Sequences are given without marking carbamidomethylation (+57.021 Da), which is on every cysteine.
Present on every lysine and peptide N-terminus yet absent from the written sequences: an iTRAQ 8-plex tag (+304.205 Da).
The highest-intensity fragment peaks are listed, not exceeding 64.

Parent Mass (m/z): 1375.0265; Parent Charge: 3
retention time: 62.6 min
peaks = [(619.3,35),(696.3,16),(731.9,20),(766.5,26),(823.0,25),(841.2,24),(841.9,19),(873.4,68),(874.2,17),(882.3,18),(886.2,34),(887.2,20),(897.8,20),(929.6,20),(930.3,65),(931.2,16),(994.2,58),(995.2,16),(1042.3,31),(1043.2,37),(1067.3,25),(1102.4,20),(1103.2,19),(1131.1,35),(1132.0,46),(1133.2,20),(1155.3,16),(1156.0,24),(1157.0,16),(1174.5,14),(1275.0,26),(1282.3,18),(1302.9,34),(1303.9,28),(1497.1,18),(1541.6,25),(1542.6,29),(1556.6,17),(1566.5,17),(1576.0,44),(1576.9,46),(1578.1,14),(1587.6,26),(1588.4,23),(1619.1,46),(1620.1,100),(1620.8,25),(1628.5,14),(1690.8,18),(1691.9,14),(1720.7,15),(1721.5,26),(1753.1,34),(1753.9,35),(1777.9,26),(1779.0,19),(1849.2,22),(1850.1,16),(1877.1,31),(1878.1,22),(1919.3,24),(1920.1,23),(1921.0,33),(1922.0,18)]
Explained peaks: 619.3 (y6), 696.3 (b10^2), 731.9 (b11^2), 1102.4 (b18^2), 1275.0 (b22^2), 1302.9 (y12), 1303.9 (y12 iso1), 1497.1 (y28^2), 1541.6 (b26^2), 1576.0 (y14), 1576.9 (y14 iso1), 1619.1 (b27^2), 1690.8 (y15), 1691.9 (y15 iso1), 1753.1 (b30^2), 1777.9 (y16), 1779.0 (y16 iso1), 1849.2 (y17), 1850.1 (y17 iso1), 1877.1 (b15), 1878.1 (b15 iso1)
Proposed sequence: AM[Oxidation]AALTDHPYASLTLPDDAASDCLFLRPGLPGTTPF
Assignment confidence: 0.85
Other contenders: none
Calculated mass: 4122.0385 Da; Precursor error: +4.6 ppm; Bonds covered: 13 of 35; Observed mass: 4122.058 Da; Termini: one end was not made by the enzyme

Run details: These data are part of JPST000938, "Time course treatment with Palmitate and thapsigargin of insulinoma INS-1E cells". The sample was prepared from Rattus rattus. The sample: material: INS-1E insulinoma cells; strain: INS-1E. Digestion: trypsin. The fragmentation method was CID, and the measurements were made on LTQ Orbitrap Velos. The fragment scans are low resolution (about ±0.5 m/z).